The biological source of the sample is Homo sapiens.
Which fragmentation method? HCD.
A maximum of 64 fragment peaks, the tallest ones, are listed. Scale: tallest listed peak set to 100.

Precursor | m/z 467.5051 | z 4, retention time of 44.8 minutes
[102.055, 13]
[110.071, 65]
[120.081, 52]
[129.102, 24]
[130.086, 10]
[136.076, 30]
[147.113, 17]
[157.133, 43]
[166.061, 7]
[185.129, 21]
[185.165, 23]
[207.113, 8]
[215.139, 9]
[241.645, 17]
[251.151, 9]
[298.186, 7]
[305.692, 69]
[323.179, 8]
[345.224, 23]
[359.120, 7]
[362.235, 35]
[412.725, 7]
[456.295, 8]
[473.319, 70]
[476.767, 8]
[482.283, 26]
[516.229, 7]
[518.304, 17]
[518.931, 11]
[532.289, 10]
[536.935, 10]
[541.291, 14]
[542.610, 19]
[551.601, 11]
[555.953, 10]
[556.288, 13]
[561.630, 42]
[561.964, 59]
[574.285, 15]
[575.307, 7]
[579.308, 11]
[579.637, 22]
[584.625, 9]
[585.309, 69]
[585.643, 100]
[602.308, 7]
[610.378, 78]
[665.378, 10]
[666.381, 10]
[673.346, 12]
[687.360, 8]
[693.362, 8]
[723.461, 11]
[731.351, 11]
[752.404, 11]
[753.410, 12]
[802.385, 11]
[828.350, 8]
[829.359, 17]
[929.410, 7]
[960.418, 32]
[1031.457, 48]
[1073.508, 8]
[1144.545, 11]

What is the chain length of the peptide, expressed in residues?
The peptide is 16 residues long.

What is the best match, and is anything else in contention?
{"LAMRQSVENDIHGLRK": "99%"}

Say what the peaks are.
102.055 = imm. E, 110.071 = imm. H, 129.102 = y1-H2O+, 130.086 = y1-NH3+, 147.113 = y1+, 157.133 = a2+, 185.129 = b2+, 251.151 = int IH, 305.692 = y5++, 359.120 = int END, 362.235 = y6++, 456.295 = y4-NH3+, 473.319 = y4+, 476.767 = y8++, 532.289 = y9-H2O++, 541.291 = y9++, 561.630 = y14+++, 561.964 = y14+++ 13C, 585.309 = y15+++, 585.643 = y15+++ 13C, 610.378 = y5+, 687.360 = b6+, 723.461 = y6+, 1144.545 = b10+